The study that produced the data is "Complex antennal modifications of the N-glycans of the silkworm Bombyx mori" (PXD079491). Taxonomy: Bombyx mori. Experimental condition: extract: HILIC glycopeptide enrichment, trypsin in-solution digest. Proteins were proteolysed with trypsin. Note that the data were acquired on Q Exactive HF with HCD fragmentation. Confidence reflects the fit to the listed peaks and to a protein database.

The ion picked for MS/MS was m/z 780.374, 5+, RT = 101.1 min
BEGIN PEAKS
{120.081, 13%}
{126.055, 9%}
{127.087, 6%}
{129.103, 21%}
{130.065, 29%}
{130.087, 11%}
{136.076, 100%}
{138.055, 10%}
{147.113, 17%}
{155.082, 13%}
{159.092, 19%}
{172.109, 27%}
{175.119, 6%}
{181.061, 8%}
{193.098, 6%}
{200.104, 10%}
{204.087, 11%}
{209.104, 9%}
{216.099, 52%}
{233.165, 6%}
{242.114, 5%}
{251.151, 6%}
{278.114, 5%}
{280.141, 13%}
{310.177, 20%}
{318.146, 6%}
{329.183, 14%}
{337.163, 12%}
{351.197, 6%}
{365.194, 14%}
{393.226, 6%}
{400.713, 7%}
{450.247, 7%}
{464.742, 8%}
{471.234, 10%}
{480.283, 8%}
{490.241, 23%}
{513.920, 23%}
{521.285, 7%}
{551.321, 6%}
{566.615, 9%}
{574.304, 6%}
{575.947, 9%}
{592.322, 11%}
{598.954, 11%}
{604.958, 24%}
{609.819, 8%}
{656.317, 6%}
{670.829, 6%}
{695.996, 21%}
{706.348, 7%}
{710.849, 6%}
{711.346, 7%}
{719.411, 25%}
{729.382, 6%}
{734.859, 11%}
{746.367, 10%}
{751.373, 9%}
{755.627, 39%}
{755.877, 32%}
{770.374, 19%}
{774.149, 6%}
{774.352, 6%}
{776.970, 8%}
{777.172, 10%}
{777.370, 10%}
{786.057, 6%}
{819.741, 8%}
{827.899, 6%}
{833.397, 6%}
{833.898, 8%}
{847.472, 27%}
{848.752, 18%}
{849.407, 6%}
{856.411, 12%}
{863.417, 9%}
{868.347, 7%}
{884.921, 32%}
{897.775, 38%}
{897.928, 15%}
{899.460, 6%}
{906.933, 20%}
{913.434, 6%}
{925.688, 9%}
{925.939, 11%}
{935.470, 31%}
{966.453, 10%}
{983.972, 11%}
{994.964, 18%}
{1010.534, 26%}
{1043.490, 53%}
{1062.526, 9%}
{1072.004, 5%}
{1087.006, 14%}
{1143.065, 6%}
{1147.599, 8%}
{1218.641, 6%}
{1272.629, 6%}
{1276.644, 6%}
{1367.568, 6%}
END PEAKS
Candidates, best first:
#1 (+57.02)-AAHLAAHAQASTSHGAWSPGYGGYASDAHYGAPAAGLYK [0.55]
#2 AAH(+57.02)LAAHAQASTSHGAWSPGYGGYASDAHYGAPAAGLYK [0.10]
The peaks do not settle the modification site.
Precursor neutral mass: 3896.834 Da
Fragment annotation (top candidate):
ion	m/z
Y immonium	136.076
y(21)++	1043.490
y(18)++	884.921
a(2)	172.109
y(9)	847.472
y(10)	1010.534
y(7)	719.411
b(18)+++	604.958
b(16)+++	513.920
b(15)+++	490.241
y(21)+++	695.996
y(1)-H2O	129.103
y(2)	310.177
b(18)++	906.933
b(16)++	770.374
W immonium	159.092
y(20)++	994.964
y(1)	147.113
b(18)-H2O++	897.928
y(22)++	1087.006
b(7)++	365.194
int(PG)	155.082
int(AAH)	280.141
y(17)++	856.411
b(3)	337.163
b(20)++	983.972
y(1)-NH3	130.087
b(6)	592.322
b(15)++	734.859
b(2)	200.104
b(14)+++	471.234
y(19)++	966.453
prec-NH3^5 isotope	777.172
prec-NH3^5 2nd isotope	777.370
y(15)++	746.367
int(AH)	209.104
b(17)++	863.417
b(17)+++	575.947
b(9)++	464.742
y(4)	480.283
y(11)	1147.599
y(12)++	609.819
prec-NH3^5	776.970
b(14)++	706.348
y(14)++ isotope	711.346
b(8)++	400.713
b(4)	450.247
b(5)	521.285
b(7)	729.382
int(AHLA)	393.226
int(HL)	251.151
y(5)	551.321
y(14)++	710.849
b(20)+++	656.317
int(PGY)	318.146
y(12)	1218.641
y(11)++	574.304
int(PG-CO)	127.087
y(16)++	827.899
int(SPG)	242.114
int(GYG)	278.114